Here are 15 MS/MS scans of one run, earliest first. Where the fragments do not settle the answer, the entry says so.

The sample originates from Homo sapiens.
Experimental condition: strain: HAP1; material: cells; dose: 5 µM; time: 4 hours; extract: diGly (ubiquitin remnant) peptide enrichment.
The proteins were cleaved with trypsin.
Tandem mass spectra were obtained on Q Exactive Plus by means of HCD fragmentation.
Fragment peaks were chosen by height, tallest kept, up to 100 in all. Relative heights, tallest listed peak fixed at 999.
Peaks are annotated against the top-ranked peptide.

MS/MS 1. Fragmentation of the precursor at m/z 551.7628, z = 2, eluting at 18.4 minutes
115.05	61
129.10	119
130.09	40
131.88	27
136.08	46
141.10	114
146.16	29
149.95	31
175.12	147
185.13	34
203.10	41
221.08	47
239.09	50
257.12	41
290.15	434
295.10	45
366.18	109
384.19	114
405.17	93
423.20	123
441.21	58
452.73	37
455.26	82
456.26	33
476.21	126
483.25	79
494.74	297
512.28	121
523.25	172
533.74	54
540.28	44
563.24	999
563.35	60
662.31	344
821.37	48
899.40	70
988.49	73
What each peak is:
ion	m/z
y1+	175.12
y2+	290.15
y3+	405.17
b3-H2O+	423.20
b3+	441.21
y7++	452.73
y4+	476.21
a4+	512.28
b4-NH3+	523.25
b4+	540.28
y5+	563.24
y6+	662.31
Possible identities:
1) [Gln->pyro-Glu]-QSK[GG]VSADDR: 0.98
Chemical formula: C43H71N15O19 | Calculated mass: 1101.5051 Da | Precursor mass error: +5.4 ppm | Explained intensity: 61% | Cleavages seen: 7 of 8 | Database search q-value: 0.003 | Species: Homo sapiens | Observed mass: 1101.511 Da | Residues whose order the peaks leave open: Q1-S2

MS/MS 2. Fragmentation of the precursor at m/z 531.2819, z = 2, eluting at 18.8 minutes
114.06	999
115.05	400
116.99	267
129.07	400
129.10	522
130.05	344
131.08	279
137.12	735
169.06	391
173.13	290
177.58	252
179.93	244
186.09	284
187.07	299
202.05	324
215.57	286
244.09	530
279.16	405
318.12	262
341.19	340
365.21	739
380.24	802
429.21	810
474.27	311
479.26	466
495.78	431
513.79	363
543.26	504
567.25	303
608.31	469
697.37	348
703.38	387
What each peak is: no assignments
Possible identities: none found
Observed mass: 1060.549 Da

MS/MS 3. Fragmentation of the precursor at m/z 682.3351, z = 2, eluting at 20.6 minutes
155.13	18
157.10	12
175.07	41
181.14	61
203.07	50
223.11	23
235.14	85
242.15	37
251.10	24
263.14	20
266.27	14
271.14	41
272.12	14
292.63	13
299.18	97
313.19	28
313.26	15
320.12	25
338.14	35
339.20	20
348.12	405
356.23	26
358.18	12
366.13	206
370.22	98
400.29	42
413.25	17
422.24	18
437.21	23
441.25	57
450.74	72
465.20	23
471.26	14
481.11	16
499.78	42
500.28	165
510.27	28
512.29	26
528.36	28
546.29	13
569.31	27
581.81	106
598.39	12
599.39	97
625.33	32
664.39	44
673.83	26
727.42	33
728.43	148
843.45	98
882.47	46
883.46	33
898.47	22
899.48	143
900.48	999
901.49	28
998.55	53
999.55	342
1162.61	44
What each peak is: no assignments
Possible identities: no peptide assigned
Observed mass: 1362.656 Da

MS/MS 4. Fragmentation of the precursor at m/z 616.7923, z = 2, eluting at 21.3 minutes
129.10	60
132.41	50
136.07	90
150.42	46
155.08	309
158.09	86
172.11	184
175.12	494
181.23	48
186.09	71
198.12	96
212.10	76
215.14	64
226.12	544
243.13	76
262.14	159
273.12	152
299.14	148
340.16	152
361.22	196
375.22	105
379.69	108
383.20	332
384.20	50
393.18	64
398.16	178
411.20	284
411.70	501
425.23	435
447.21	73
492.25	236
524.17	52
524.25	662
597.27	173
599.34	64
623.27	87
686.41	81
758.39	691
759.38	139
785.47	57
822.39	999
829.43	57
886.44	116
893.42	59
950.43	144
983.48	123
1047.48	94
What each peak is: no assignments
Possible identities: unassigned
Observed mass: 1231.570 Da

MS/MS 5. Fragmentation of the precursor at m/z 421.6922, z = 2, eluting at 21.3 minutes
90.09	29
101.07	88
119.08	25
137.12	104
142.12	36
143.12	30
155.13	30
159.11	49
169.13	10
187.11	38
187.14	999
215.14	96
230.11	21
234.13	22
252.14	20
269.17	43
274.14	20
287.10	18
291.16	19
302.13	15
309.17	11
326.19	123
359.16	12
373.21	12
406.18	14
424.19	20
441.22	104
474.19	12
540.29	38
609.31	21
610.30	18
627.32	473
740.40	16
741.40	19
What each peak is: no assignments
Possible identities: not identified
Observed mass: 841.370 Da

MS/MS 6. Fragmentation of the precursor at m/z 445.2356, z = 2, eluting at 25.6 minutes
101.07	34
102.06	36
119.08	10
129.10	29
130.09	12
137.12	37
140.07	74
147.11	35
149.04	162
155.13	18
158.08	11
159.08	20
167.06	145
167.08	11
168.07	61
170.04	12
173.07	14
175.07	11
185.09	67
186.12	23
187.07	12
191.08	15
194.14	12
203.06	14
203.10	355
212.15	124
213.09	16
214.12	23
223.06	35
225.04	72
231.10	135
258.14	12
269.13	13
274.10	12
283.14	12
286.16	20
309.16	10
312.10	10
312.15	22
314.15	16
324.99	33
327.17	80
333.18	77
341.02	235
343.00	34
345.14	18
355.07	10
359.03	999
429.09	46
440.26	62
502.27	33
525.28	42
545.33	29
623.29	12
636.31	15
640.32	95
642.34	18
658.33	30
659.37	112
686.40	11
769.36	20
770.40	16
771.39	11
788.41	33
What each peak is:
ion	m/z
immonium E	102.06
y4+	545.33
y5-NH3+	642.34
y5+	659.37
y6-H2O+	770.40
y6-NH3+	771.39
y6+	788.41
Possible identities:
1) TENIKER: 0.60
Observed mass: 888.457 Da

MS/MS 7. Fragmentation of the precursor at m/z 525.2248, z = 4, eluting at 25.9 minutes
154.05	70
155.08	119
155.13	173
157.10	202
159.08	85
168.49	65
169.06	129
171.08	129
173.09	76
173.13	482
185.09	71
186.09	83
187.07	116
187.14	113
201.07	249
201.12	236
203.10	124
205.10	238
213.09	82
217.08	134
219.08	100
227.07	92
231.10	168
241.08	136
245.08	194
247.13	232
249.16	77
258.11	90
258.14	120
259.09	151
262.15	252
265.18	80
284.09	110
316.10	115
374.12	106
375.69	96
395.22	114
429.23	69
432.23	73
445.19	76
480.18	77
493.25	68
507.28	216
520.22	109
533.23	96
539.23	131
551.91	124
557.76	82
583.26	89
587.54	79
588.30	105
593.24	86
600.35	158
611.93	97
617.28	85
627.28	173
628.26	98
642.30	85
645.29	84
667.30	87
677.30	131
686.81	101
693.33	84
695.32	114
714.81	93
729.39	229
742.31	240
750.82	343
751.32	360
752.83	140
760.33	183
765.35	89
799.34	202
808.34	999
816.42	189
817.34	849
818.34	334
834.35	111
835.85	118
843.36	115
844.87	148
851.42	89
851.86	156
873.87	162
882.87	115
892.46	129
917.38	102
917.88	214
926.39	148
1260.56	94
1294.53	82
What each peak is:
ion	m/z
a2+	159.08
b2-H2O+	169.06
b2+	187.07
y2+	247.13
b3-H2O+	284.09
DEE internal	374.12
b9-NH3++	557.76
b6-H2O+	628.26
b11-NH3++	686.81
b11++	695.32
b12-H2O++	750.82
b12-NH3++	751.32
b13-H2O++	808.34
b13++	817.34
b14-H2O++	873.87
b14++	882.87
b15-H2O++	917.38
b15-NH3++	917.88
b15++	926.39
b10+	1260.56
Possible identities:
1) EGDTKDK[GG]KDEEEDMSLD: 0.25
2) EGDTK[GG]DKKDEEEDMSLD: 0.25
3) EGDTKDKK[GG]DEEEDMSLD: 0.25
These differ only in where the modification sits.
Observed mass: 2096.870 Da

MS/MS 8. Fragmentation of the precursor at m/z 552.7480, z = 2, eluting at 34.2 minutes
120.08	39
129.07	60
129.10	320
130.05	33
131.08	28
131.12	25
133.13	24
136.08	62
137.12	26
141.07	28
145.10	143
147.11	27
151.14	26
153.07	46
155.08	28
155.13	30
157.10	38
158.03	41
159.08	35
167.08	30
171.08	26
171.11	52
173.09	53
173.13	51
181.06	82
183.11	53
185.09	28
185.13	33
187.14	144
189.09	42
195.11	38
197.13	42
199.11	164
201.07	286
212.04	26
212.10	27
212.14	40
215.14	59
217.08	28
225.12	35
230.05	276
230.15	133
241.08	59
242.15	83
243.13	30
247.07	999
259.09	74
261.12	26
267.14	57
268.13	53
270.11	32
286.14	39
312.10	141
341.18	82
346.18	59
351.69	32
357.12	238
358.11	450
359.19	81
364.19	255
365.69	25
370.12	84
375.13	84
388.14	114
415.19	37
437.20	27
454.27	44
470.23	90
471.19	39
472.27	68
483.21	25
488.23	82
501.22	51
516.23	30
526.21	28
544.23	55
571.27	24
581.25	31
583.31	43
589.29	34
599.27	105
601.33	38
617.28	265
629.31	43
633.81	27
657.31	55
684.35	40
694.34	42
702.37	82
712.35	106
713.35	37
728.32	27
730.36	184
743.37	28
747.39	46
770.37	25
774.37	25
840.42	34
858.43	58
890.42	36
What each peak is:
ion	m/z
b2-H2O+	212.14
b2+	230.15
y1+	247.07
b3-H2O+	341.18
y2-H2O+	357.12
y2-NH3+	358.11
b3+	359.19
b6++	365.69
EEE-H2O internal	370.12
y2+	375.13
EEE internal	388.14
b4-H2O+	470.23
y3-NH3+	471.19
b4+	488.23
KEEE internal	516.23
p-NH3++	544.23
a5+	589.29
b5-H2O+	599.27
b5+	617.28
b6-H2O+	712.35
b6+	730.36
b7-H2O+	840.42
b7+	858.43
Possible identities:
1) TKEEELQC[+125.0477]: 0.90
Species: Homo sapiens | Observed mass: 1103.481 Da

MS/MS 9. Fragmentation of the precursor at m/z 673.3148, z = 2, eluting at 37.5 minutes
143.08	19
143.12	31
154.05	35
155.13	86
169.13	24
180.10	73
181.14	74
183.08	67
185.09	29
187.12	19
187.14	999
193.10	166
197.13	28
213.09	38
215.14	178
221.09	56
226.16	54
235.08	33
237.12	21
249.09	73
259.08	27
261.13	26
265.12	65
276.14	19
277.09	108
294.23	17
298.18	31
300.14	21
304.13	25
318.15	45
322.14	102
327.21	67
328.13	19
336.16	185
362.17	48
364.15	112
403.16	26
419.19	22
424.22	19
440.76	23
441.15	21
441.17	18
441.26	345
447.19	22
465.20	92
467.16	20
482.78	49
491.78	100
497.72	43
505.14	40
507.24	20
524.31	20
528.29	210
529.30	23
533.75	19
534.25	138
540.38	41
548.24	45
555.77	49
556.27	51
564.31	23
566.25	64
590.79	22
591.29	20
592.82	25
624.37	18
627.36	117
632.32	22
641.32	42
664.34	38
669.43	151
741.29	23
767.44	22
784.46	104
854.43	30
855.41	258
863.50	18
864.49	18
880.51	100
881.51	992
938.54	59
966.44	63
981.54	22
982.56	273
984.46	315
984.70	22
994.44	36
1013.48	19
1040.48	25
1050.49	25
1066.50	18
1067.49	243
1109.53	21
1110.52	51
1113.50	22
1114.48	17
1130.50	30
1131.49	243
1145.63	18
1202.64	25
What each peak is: no assignments
Possible identities: no peptide assigned
Observed mass: 1344.615 Da

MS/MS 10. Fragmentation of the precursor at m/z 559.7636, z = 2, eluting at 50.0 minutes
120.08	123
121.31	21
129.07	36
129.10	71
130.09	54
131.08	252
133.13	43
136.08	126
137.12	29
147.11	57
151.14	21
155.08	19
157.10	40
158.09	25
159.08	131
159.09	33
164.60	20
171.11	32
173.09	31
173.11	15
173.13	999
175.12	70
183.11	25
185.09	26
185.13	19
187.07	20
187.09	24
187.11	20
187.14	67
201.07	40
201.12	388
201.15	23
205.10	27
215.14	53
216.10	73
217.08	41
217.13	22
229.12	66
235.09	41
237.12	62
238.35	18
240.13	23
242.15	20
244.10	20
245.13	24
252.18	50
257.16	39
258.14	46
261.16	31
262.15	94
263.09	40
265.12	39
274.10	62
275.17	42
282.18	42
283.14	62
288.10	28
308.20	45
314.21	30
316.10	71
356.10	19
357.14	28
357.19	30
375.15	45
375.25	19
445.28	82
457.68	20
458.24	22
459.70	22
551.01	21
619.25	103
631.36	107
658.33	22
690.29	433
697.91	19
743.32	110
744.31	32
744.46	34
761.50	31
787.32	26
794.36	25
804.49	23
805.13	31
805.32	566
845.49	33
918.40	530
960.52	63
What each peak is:
ion	m/z
y1-NH3+	158.09
a2+	173.13
y1+	175.12
b2-H2O+	183.11
DA internal	187.07
b2+	201.12
ES internal	217.08
LD internal	229.12
y2-NH3+	245.13
y2+	262.15
b3+	314.21
y7++	459.70
y4+	619.25
y5+	690.29
y6+	805.32
y7+	918.40
Possible identities:
1) SLLDAC[+125.0477]ESR: 0.90
Species: Homo sapiens | Observed mass: 1117.513 Da
Further peaks fit a co-eluting peptide: SADTLWGIQK [z=2] - y1+ 147.11, b2+ 159.08, b3+ 274.10, y2+ 275.17, b4+ 375.15, y4+ 445.28, y5+ 631.36, y7+ 845.49, y8+ 960.52

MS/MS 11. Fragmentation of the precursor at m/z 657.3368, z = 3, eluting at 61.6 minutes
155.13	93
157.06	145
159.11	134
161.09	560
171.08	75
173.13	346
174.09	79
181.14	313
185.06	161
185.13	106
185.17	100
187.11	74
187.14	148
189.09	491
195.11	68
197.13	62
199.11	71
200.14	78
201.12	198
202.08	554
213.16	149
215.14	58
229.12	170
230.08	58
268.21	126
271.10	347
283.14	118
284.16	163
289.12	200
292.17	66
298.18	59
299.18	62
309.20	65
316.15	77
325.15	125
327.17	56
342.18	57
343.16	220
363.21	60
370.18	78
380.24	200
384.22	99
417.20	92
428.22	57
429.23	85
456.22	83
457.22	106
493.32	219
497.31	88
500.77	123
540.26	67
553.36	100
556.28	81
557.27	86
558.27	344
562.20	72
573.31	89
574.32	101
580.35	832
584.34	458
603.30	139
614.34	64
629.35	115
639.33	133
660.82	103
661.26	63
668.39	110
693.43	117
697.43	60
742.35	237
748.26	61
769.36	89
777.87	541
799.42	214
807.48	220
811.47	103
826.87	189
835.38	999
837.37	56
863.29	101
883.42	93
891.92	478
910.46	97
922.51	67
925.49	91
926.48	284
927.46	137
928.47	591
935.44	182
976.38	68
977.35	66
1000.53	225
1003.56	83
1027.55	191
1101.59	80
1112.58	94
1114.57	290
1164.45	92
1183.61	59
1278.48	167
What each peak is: no assignments
Possible identities: unassigned
Observed mass: 1968.989 Da

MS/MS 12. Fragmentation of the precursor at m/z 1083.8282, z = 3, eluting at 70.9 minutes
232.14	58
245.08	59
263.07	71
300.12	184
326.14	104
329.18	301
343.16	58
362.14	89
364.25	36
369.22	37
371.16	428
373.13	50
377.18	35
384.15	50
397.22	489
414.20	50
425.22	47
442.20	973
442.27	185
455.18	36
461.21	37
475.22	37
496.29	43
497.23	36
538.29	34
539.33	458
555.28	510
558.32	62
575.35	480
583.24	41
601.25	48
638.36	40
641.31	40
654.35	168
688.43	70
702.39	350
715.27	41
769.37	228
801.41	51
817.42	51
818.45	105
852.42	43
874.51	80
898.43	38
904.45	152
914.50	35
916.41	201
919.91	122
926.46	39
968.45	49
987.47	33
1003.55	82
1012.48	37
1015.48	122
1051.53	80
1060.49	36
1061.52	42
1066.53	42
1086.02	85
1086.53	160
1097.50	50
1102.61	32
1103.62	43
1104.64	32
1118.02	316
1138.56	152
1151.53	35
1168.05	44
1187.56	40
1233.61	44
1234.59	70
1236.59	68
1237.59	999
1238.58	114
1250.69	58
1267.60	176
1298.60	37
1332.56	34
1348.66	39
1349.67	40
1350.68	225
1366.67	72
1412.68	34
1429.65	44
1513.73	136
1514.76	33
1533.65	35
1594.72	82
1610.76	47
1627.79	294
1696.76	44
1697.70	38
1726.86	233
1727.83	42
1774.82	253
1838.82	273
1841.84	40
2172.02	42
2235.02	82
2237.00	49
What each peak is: no assignments
Possible identities: unassigned
Observed mass: 3248.463 Da

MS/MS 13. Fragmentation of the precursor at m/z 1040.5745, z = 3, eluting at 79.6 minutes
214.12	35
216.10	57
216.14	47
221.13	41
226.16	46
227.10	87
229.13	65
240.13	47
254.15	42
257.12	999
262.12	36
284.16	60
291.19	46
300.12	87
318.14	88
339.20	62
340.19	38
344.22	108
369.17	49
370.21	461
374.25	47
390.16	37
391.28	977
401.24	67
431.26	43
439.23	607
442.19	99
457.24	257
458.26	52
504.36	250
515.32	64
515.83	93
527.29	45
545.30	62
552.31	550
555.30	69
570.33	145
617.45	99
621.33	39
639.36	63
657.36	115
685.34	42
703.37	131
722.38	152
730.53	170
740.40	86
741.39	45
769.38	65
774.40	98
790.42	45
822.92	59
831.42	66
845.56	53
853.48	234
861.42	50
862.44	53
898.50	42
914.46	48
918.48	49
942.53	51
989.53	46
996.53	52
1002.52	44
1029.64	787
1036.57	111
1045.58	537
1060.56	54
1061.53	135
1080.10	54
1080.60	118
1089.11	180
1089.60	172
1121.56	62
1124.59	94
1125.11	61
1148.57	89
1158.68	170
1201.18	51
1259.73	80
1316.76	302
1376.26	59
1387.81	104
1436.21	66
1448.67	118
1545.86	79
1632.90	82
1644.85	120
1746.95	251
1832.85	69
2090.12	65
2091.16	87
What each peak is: no assignments
Possible identities: no reliable match
Observed mass: 3118.702 Da

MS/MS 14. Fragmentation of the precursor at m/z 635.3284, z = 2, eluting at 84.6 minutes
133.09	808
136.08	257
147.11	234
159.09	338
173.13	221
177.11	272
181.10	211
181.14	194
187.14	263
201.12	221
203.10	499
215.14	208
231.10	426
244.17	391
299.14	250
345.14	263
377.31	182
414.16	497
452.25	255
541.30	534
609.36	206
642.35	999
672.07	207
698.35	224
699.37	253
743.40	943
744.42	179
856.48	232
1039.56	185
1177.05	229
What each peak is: no assignments
Possible identities: unknown
Observed mass: 1268.642 Da

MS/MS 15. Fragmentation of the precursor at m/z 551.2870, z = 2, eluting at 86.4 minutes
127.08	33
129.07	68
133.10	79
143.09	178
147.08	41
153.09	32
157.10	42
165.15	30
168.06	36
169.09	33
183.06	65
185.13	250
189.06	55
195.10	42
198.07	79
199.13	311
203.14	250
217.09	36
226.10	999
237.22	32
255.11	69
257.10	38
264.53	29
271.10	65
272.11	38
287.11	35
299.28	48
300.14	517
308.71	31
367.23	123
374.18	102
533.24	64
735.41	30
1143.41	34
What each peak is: no assignments
Possible identities: unknown
Observed mass: 1100.559 Da